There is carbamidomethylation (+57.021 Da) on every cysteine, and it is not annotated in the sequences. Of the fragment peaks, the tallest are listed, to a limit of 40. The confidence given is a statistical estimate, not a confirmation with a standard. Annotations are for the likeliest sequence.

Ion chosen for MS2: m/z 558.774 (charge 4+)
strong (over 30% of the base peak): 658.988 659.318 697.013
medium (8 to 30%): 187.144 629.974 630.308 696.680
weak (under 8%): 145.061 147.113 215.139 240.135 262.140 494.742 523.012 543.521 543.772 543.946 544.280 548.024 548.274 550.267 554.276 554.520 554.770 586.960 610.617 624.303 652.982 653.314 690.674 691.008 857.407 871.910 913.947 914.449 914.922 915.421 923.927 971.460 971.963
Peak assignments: y_1 at 147.113, y_2 at 262.140, y_9^2 at 554.276, y_13^3 at 543.946, y_14^3 at 586.960, y_15^3 at 629.974, y_16^3 at 658.988, y_17^3 at 696.680, b_1 at 145.061, b_8^2 at 494.742, b_2-H2O at 240.135, parent-NH3^4 at 554.520, y_13^3 13C at 544.280, parent-NH3^4 13C at 554.770, y_15^3 13C at 630.308, y_16^3 13C at 659.318, y_17^3 13C at 697.013
Call: [Carbamyl]-TLSEETRQHQARAQYQDK
Confidence in the match: fairly confident, 85%
Not ruled out: none of these (doubtful, 15%)
Mods: carbamylation on the N-terminus; Chemical formula: C91H146N32O34; Intensity explained: 80%; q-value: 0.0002; Precursor neutral mass: 2231.067 Da

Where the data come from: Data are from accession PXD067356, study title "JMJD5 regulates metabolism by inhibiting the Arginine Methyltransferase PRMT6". Species in the dataset: Homo sapiens and Mus musculus. Sample details: genotype: JMJD5 wild type. Digestion was done with trypsin. These are HCD spectra acquired on Orbitrap Fusion Lumos.